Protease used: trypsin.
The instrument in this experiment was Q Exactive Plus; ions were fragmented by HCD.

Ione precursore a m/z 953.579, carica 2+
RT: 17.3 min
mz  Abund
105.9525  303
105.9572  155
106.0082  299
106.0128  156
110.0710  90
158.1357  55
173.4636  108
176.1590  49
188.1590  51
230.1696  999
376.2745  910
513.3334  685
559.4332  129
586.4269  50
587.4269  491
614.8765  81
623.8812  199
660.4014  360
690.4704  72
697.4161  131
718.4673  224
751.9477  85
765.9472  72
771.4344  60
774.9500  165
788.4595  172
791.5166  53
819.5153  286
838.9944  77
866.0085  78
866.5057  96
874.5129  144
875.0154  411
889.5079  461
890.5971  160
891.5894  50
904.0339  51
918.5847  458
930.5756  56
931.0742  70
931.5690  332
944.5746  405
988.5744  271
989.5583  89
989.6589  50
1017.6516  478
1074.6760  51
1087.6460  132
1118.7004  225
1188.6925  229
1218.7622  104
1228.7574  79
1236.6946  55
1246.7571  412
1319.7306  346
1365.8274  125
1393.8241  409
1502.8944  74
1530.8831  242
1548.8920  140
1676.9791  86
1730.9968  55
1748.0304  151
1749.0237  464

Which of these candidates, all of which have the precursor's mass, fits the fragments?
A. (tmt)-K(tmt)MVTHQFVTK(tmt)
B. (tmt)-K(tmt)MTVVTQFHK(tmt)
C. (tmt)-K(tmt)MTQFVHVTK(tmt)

(tmt)-K(tmt)MTVVTQFHK(tmt) (B). Matching b and y ions: 9 for A, 21 for B and 9 for C.

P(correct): 99%
Identified fragments: imm. H at 110.0710, intact tag at 230.1696, y1 at 376.2745, y2 at 513.3334, a1 at 559.4332, b1 at 587.4269, b7-H2O(2+) at 614.8765, b7(2+) at 623.8812, y3 at 660.4014, a2 at 690.4704, b8(2+) at 697.4161, b2 at 718.4673, b9(2+) at 765.9472, y4-NH3 at 771.4344, y4 at 788.4595, a3 at 791.5166, b3 at 819.5153, y5 at 889.5079, b4 at 918.5847, p-H2O(2+) at 944.5746, y6 at 988.5744, a5 at 989.6589, b5 at 1017.6516, y7 at 1087.6460, b6 at 1118.7004, y8 at 1188.6925, a7 at 1218.7622, b7-H2O at 1228.7574, b7 at 1246.7571, y9 at 1319.7306, a8 at 1365.8274, b8 at 1393.8241, a9 at 1502.8944, b9 at 1530.8831